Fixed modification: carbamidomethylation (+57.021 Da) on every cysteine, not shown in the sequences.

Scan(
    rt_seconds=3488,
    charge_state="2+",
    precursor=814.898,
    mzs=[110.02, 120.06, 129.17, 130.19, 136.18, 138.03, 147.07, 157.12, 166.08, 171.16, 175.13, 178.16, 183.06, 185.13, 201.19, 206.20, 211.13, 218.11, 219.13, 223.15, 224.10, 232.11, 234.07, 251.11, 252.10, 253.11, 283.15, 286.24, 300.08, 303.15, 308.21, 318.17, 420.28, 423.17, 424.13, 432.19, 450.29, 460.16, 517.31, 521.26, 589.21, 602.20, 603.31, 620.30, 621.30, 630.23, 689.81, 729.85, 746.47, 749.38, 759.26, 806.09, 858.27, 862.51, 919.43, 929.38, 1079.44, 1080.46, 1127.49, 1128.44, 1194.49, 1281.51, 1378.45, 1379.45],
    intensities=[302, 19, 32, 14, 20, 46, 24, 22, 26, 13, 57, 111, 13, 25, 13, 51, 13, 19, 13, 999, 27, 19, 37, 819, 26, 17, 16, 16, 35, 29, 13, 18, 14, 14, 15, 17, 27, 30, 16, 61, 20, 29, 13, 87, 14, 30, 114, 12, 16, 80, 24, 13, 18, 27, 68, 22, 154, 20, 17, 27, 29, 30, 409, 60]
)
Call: HLPSDCGIEVAFAGR, probability 99%
Formula: C70H109N21O22S; Explained intensity: 73%; Neutral mass: 1627.781 Da; Residues whose order the peaks leave open: H1-L2
Assignments:
  120.06 imm. F
  157.12 y1-H2O
  175.13 y1
  223.15 a2
  232.11 y2
  234.07 b2-NH3
  251.11 b2
  303.15 y3
  450.29 y4
  460.16 y9^2
  521.26 y5
  602.20 y6-H2O
  620.30 y6
  621.30 y6 13C
  689.81 y13^2
  749.38 y7
  862.51 y8
  919.43 y9
  1079.44 y10
  1194.49 y11
  1281.51 y12
  1378.45 y13
  1379.45 y13 13C

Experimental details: Sample organism: Salmonella phage SPN3US. Sample conditions: material: cells; medium: M9CA medium with glucose. Digest: trypsin. Data acquired on Orbitrap Fusion Lumos. Fragment m/z values are accurate only to about 0.5.